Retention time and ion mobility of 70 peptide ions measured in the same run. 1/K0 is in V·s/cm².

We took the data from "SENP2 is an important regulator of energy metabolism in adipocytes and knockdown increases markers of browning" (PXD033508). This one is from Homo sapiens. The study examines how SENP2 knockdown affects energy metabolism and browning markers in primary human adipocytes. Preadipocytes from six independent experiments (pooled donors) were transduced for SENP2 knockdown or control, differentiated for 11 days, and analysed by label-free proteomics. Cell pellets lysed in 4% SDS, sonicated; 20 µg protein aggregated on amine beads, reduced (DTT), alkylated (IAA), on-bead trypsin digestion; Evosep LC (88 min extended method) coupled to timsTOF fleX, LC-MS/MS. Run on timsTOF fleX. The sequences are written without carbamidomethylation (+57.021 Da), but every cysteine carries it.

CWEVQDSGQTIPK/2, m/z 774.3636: 24.9 min, 1/K0 1.001
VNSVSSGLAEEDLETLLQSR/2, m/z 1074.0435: 69.5 min, 1/K0 1.197
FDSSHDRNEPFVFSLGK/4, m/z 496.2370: 40.2 min, 1/K0 0.811
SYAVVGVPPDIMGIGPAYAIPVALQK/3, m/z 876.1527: 78.7 min, 1/K0 1.080
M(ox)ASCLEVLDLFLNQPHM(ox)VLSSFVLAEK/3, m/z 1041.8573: 80.0 min, 1/K0 1.040
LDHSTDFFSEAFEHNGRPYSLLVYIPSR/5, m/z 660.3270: 68.6 min, 1/K0 0.883
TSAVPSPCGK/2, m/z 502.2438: 5.4 min, 1/K0 0.794
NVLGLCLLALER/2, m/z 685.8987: 70.5 min, 1/K0 0.971
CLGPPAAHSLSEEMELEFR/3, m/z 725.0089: 51.8 min, 1/K0 0.888
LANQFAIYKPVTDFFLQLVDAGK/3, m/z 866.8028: 80.3 min, 1/K0 0.971
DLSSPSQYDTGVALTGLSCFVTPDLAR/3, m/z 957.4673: 78.1 min, 1/K0 1.139
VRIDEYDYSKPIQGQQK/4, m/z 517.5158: 16.8 min, 1/K0 0.808
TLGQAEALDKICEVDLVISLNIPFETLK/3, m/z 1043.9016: 79.8 min, 1/K0 1.205
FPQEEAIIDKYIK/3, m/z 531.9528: 47.8 min, 1/K0 0.815
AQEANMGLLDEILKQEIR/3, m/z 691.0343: 71.7 min, 1/K0 0.918
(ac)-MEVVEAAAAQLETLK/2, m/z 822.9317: 81.5 min, 1/K0 1.120
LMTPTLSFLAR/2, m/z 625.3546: 58.1 min, 1/K0 0.921
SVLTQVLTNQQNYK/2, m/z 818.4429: 43.6 min, 1/K0 1.066
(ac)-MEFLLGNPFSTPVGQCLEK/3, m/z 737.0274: 81.0 min, 1/K0 0.936
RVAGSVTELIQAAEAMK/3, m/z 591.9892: 61.2 min, 1/K0 0.854
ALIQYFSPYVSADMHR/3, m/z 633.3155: 53.9 min, 1/K0 0.900
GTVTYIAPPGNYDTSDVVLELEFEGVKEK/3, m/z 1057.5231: 64.8 min, 1/K0 1.054
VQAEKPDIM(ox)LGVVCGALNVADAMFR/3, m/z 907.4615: 79.3 min, 1/K0 1.011
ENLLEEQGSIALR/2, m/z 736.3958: 40.2 min, 1/K0 0.989
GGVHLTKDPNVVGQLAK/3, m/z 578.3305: 19.1 min, 1/K0 0.866
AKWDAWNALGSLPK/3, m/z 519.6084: 52.3 min, 1/K0 0.768
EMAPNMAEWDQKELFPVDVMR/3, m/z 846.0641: 63.3 min, 1/K0 0.945
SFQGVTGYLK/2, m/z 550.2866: 33.8 min, 1/K0 0.854
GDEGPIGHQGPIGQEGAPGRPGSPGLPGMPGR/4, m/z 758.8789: 28.8 min, 1/K0 0.965
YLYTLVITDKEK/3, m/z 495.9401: 35.9 min, 1/K0 0.799
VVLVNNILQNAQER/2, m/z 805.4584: 44.1 min, 1/K0 1.034
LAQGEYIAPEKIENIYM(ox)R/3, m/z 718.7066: 37.0 min, 1/K0 0.879
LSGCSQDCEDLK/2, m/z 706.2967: 6.0 min, 1/K0 0.944
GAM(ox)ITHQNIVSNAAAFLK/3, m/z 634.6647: 44.7 min, 1/K0 0.892
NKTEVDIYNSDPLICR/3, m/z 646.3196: 33.7 min, 1/K0 0.821
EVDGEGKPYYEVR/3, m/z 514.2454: 10.9 min, 1/K0 0.800
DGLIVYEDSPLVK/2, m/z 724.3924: 47.2 min, 1/K0 0.986
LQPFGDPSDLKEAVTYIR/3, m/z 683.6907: 53.7 min, 1/K0 0.896
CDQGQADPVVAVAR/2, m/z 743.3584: 13.4 min, 1/K0 0.963
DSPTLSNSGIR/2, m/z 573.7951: 10.0 min, 1/K0 0.863
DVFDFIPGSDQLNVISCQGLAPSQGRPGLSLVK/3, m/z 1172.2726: 76.8 min, 1/K0 1.081
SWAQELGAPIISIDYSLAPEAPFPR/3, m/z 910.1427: 79.6 min, 1/K0 1.059
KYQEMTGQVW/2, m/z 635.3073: 29.7 min, 1/K0 0.916
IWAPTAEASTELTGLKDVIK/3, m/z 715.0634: 57.9 min, 1/K0 0.974
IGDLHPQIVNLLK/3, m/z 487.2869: 45.1 min, 1/K0 0.846
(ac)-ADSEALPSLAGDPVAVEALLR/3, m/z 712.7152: 79.8 min, 1/K0 1.007
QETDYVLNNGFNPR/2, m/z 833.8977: 31.8 min, 1/K0 1.024
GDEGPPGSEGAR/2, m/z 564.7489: 4.5 min, 1/K0 0.818
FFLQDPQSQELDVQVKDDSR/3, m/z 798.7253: 42.0 min, 1/K0 0.976
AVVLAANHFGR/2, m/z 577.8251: 16.1 min, 1/K0 0.902
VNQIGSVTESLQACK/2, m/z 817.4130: 28.0 min, 1/K0 1.026
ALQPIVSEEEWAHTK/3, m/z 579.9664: 33.3 min, 1/K0 0.854
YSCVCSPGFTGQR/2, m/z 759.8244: 15.4 min, 1/K0 0.982
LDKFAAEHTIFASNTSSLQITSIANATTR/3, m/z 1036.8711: 50.0 min, 1/K0 1.087
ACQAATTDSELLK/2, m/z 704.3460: 14.2 min, 1/K0 0.986
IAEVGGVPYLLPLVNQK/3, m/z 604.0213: 66.5 min, 1/K0 0.870
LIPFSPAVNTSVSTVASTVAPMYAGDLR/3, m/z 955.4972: 78.5 min, 1/K0 1.016
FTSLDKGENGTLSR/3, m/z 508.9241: 8.7 min, 1/K0 0.767
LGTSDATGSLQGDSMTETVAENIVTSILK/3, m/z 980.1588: 80.3 min, 1/K0 1.091
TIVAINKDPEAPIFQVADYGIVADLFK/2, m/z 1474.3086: 79.7 min, 1/K0 1.449
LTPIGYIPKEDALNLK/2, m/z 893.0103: 43.9 min, 1/K0 1.116
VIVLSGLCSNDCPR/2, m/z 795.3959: 34.8 min, 1/K0 1.030
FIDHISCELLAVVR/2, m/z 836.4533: 59.9 min, 1/K0 1.112
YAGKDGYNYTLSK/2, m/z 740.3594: 10.1 min, 1/K0 0.974
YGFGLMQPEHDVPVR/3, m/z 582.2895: 38.1 min, 1/K0 0.886
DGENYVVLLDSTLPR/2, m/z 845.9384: 67.8 min, 1/K0 1.050
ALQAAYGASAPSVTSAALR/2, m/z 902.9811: 30.8 min, 1/K0 1.079
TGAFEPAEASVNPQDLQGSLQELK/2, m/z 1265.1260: 53.5 min, 1/K0 1.285
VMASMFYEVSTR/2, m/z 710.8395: 43.9 min, 1/K0 0.963
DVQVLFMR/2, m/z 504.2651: 46.0 min, 1/K0 0.816